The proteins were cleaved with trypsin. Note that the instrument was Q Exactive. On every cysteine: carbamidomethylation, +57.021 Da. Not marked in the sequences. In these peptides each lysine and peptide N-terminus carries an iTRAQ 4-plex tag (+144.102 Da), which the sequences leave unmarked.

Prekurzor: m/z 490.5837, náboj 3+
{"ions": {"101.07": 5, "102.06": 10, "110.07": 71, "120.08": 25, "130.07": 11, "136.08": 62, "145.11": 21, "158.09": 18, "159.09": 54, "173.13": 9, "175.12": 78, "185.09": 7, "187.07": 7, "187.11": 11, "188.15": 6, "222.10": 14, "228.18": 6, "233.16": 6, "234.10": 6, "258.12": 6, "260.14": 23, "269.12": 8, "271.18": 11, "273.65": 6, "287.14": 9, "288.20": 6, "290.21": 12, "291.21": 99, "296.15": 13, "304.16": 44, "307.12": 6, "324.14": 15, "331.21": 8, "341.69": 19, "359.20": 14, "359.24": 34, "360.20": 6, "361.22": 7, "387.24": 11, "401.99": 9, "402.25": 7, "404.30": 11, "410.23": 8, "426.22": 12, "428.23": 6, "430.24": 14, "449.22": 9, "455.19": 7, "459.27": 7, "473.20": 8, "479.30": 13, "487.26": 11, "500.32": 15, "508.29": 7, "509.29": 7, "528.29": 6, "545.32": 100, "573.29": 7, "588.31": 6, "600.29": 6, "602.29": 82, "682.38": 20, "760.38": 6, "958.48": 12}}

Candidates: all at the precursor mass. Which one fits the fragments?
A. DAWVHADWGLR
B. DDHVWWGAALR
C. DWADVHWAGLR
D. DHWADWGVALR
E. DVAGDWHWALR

DVAGDWHWALR, candidate E. The number of matched b and y ions is 3 for A, 4 for B, 3 for C, 4 for D and 11 for E.

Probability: 0.99
Annotated peaks:
  110.07 imm H
  145.11 cleaved tag
  158.09 y1-17
  159.09 imm W
  175.12 y1
  258.12 int. WA
  260.14 b1
  271.18 y2-17
  288.20 y2
  296.15 int. WH-28
  324.14 int. WH
  331.21 a2
  341.69 y5^2
  359.20 b2
  359.24 y3
  402.25 a3
  426.22 y6-17^2
  430.24 b3
  459.27 a4
  487.26 b4
  528.29 y4-17
  545.32 y4
  602.29 b5
  682.38 y5